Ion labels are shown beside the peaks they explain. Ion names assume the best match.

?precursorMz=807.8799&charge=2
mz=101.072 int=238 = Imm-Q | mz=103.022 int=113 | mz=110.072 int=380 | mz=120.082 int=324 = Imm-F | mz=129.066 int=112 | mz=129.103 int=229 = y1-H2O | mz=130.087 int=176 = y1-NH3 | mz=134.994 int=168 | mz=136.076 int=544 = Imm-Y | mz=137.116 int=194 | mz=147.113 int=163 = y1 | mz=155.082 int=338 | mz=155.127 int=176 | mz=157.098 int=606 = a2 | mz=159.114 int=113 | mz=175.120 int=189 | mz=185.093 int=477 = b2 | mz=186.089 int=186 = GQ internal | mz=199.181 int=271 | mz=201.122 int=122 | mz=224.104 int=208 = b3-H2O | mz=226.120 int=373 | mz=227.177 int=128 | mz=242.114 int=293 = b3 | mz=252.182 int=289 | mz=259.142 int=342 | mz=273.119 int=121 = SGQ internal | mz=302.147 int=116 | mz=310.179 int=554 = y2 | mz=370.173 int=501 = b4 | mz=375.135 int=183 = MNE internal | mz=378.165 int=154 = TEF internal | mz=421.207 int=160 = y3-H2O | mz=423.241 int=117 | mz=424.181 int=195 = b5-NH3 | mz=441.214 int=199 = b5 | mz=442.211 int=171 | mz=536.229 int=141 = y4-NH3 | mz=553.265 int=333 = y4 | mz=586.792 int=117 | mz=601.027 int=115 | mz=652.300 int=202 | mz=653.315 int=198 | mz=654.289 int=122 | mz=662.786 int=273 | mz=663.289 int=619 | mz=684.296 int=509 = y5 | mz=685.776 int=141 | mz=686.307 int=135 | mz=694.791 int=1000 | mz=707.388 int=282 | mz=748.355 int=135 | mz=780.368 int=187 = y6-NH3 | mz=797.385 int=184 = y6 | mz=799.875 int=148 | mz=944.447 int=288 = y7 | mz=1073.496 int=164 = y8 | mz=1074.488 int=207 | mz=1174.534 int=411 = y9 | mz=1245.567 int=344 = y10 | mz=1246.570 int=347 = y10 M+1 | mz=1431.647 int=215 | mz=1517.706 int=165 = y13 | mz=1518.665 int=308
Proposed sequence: PSGQATEFIMNEYK
Match confidence: 99%
Other possibilities: -
Molecular formula: C71H107N17O24S; Theoretical neutral mass: 1613.7396 Da; Precursor mass error: +3.5 ppm; Intensity explained: 52%; Bonds covered: 12 of 13; From protein: Cytoplasmic dynein 1 heavy chain 1 (DYNC1H1, Q14204); Species: Homo sapiens; Neutral mass: 1613.745 Da; Stretches of unproven order: N11-E12

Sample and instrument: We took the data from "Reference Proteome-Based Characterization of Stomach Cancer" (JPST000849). Biological source: Homo sapiens. Sample conditions: strain: SNU-16; material: cells; health: stomach cancer; fraction: fraction 6. The protease here was trypsin. MS/MS on Q Exactive, fragmentation by HCD.